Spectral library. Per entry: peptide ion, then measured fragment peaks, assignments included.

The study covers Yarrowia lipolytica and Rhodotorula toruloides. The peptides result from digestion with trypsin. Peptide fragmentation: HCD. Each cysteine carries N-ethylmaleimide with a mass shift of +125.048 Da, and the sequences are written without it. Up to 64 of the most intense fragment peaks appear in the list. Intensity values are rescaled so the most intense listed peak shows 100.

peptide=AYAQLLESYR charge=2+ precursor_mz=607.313
120.080	2	?
127.086	7	?
136.064	2	?
136.075	34	imm Y
147.112	2	?
173.127	4	?
175.089	7	?
175.118	7	y1
178.314	4	?
183.076	5	?
200.102	19	AQ internal
203.084	2	?
207.112	83	a2
235.107	53	b2
242.149	2	QL internal
296.159	2	?
306.144	17	b3
313.186	8	AQL internal
323.171	9	?
334.172	2	y5 2+
338.181	5	y2
363.165	7	YAQ internal
391.165	2	?
406.210	2	a4
419.231	2	?
425.214	25	y3
426.272	2	AQLL internal
434.202	10	b4
445.739	10	y7-H2O 2+
446.233	2	y7-NH3 2+
476.249	3	YAQL internal
481.750	5	y8-NH3 2+
490.263	4	y8 2+
502.265	5	?
519.292	4	a5
530.260	3	b5-NH3
536.244	3	y4-H2O
538.300	2	?
547.287	9	b5
554.256	43	y4
563.279	2	y9-NH3 2+
571.795	2	y9 2+
576.786	3	?
589.793	3	?
615.349	2	?
660.376	3	b6
667.339	86	y5
780.422	92	y6
809.373	3	?
810.370	6	?
890.465	3	y7-H2O
891.454	10	y7-NH3
908.479	50	y7
923.445	4	?
944.482	4	?
953.450	2	?
961.512	2	y8-H2O
962.488	6	y8-NH3
979.284	3	?
979.515	100	y8
979.688	2	?
1009.488	3	?
1010.484	13	?
1142.594	2	?
P(correct): 0.99

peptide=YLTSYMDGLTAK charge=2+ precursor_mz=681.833
120.720	3	?
120.730	1	?
129.102	2	y1-H2O
136.075	39	imm Y
147.112	3	y1
161.092	2	TS-CO internal
171.076	2	TS-H2O internal
178.311	1	?
178.329	1	?
189.086	2	TS internal
201.124	1	y2-NH3
215.139	3	LT internal
218.149	2	y2
219.115	2	?
247.110	1	?
249.160	68	a2
277.120	1	?
277.154	27	b2
319.198	7	y3
332.196	1	?
334.140	3	TSY-H2O internal
352.149	1	TSY internal
360.193	3	b3-H2O
378.203	6	b3
429.214	1	?
447.223	3	b4-H2O
449.720	2	y8 2+
489.304	12	y5
512.740	1	?
525.751	2	?
534.757	4	y10-H2O 2+
543.760	2	y10 2+
582.292	2	?
582.379	1	?
591.298	5	y11-H2O 2+
600.297	2	y11 2+
604.331	9	y6
610.287	2	b5-H2O
630.284	3	?
653.446	7	?
663.825	2	?
664.315	2	?
672.831	16	precursor-H2O 2+
735.373	22	y7
750.316	2	?
768.326	2	?
792.408	2	?
898.438	25	y8
922.406	1	?
967.459	2	y9-H2O
985.468	33	y9
1050.499	2	?
1068.506	4	y10-H2O
1086.516	100	y10
1096.505	2	?
1181.595	2	y11-H2O
1199.602	8	y11
P(correct): 0.99